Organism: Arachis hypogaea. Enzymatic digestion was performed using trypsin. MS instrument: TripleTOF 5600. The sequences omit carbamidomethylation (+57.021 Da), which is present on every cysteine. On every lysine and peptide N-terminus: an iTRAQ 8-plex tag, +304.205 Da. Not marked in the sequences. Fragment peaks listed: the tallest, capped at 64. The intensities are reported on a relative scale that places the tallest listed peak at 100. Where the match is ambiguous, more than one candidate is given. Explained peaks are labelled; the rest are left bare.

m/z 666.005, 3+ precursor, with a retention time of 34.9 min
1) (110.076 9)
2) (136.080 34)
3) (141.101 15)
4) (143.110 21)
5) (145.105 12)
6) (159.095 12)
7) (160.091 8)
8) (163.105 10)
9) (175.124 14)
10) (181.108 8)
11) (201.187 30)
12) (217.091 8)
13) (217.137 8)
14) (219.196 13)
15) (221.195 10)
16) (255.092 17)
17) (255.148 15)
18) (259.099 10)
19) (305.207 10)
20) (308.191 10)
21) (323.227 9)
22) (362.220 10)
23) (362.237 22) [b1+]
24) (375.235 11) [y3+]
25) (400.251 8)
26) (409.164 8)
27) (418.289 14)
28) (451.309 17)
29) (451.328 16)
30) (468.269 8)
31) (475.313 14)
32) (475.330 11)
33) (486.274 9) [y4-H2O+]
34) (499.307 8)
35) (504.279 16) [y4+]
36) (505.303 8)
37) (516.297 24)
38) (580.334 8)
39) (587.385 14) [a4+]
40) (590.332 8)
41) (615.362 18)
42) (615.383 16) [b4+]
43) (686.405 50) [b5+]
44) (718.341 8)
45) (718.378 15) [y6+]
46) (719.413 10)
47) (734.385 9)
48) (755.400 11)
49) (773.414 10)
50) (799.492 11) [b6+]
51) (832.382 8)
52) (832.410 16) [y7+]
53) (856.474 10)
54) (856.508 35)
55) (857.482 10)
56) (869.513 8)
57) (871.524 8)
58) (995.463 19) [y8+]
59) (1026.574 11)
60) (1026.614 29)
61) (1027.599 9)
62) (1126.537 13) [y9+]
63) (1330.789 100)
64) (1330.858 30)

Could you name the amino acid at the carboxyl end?
It is arginine (R).

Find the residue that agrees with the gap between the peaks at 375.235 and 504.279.
Gap of 129.044 observed, consistent with residue mass 129.043 for glutamate (E).

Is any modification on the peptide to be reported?
None.

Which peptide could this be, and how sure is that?
GPGVALAMYNVDESIR
Confidence: 99%

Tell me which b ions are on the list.
b1, b4, b5 and b6.

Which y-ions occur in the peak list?
y3, y4, y6, y7, y8 and y9.